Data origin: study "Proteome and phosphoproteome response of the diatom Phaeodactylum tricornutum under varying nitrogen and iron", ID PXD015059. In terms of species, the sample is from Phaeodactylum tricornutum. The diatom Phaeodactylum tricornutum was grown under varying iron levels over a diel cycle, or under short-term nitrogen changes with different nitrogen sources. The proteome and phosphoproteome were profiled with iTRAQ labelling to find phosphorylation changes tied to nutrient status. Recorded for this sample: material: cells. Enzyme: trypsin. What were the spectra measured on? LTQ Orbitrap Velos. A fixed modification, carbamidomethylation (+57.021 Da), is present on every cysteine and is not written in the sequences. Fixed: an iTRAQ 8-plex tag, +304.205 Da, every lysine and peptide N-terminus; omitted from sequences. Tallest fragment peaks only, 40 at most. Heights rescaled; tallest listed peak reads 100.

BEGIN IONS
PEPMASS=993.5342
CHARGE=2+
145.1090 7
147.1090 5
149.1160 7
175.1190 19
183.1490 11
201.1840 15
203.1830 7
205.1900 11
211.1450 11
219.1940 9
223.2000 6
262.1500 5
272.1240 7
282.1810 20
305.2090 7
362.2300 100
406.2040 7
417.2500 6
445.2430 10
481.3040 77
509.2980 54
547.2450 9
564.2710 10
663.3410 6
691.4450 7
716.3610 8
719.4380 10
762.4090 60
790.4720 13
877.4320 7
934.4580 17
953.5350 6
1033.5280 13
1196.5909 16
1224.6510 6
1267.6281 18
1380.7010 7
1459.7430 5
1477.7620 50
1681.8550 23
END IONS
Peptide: GFPLAYVGDVVGTGSSR
Confidence: confident, 99%
Calculated monoisotopic mass: 1985.0525 Da; Precursor error: +0.7 ppm; Cleavages seen: 14 of 16; Protein: Aconitate hydratase B (PHATRDRAFT_26290, B7FUR4); Order taken from the database: G12-T13, G14-S15
Assignments: 362.2300 (b(1)); 481.3040 (a(2)); 762.4090 (y(8)); 509.2980 (b(2)); 1477.7620 (y(15)); 282.1810 (internal-PLA); 175.1190 (y(1)); 1267.6281 (y(13)); 934.4580 (y(10)); 1196.5909 (y(12)); 790.4720 (b(5)); 1033.5280 (y(11)); 211.1450 (internal-PL); 183.1490 (internal-PL-CO); 719.4380 (b(4)); 445.2430 (internal-PLAY); 564.2710 (y(6)); 547.2450 (y(6)-NH3); 272.1240 (internal-VGD); 406.2040 (y(4)); 691.4450 (a(4)); 1380.7010 (y(14)); 877.4320 (y(9)); 663.3410 (y(7)); 953.5350 (b(6)); 1224.6510 (b(9)); 1459.7430 (y(15)-H2O); 262.1500 (y(2))